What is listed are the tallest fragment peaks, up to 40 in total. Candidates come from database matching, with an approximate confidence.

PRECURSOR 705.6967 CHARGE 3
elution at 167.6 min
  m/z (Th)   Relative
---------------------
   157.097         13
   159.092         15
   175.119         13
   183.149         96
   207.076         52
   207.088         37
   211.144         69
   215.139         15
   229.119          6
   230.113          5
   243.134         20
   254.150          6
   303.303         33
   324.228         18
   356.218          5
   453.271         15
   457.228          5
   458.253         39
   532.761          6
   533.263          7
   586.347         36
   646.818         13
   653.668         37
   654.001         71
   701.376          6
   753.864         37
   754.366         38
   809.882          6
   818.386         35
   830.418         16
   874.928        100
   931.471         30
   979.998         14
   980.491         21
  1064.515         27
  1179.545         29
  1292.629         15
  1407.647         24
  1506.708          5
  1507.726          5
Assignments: b2 157.097; W immonium 159.092; y1 175.119; int PL-28 183.149; int PL 211.144; int LE-28 215.139; int EV 229.119; int LE 243.134; b3 254.150; int PLL 324.228; int LLE 356.218; int PLLE 453.271; int LEVD 457.228; y3 458.253; y8^2+ 532.761; y8^2+ isotope 533.263; y4 586.347; y10^2+ 646.818; y16^3+ 653.668; y16^3+ isotope 654.001; y5 701.376; y12^2+ 753.864; y12^2+ isotope 754.366; y13^2+ 818.386; y6 830.418; y14^2+ 874.928; y15^2+ 931.471; y16^2+ 979.998; y8 1064.515; y9 1179.545; y10 1292.629; y11 1407.647
Sequence: GVPLLEVDLDSFEDKPWR (prob. 0.99)
Chemical formula: C97H147N23O30
Error: -0.1 ppm
Share of listed intensity explained: 84%
Bonds covered: 14 of 17
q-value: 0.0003
Source protein: Pre-mRNA 3'-end-processing factor FIP1 (Fip1l1, Q9D824)
Species: Mus musculus
Termini: one end was not made by the enzyme
Residues whose order the peaks leave open: G1-V2, S11-F12, P16-W17

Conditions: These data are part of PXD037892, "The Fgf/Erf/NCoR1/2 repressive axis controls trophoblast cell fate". Biological source: Mus musculus. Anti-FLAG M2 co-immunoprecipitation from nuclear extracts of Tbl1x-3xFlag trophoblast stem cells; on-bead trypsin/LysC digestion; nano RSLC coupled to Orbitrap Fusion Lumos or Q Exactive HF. Peptides were generated by digestion with trypsin. Fragmented by HCD.